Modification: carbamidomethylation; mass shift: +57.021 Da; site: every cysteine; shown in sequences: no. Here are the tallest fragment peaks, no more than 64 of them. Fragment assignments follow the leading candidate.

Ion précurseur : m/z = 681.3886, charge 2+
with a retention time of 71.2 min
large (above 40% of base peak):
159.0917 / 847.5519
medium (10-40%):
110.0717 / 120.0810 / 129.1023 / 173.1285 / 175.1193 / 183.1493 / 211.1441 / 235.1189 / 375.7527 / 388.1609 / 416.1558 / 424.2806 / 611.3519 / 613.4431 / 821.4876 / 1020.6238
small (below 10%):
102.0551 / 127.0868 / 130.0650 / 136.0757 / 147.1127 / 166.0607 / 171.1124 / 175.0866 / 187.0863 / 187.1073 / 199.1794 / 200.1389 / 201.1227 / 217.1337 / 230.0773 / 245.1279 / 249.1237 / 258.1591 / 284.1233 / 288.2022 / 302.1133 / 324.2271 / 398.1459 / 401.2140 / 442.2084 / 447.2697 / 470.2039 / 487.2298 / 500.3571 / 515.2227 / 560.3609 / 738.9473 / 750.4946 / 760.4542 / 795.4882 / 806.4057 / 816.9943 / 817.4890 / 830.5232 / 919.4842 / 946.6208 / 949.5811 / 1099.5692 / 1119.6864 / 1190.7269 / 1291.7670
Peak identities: 175.1193: y1 | 288.2022: y2 | 500.3571: y4 | 613.4431: y5 | 750.4946: y6 | 375.7527: y6++ | 847.5519: y7 | 424.2806: y7++ | 946.6208: y8 | 230.0773: b3 | 416.1558: b4 | 515.2227: b5 | 830.5232: y7-NH3 | 398.1459: b4-H2O | 388.1609: a4 | 487.2298: a5 | 447.2697: internal VPHL | 110.0717: immonium H | 159.0917: immonium W
Sequences that fit:
1. GGDWVPHLVILR - firm
Elemental formula: C64H100N18O15; Error: +0.8 ppm; Share of listed intensity explained: 44%; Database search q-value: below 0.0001; Organism: Dreissena polymorpha; Observed mass: 1360.763 Da

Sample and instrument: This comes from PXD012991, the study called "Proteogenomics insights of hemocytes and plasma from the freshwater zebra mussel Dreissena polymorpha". Material from Dreissena polymorpha was analysed. The protein sample was treated with trypsin for digestion. The instrument was Q Exactive.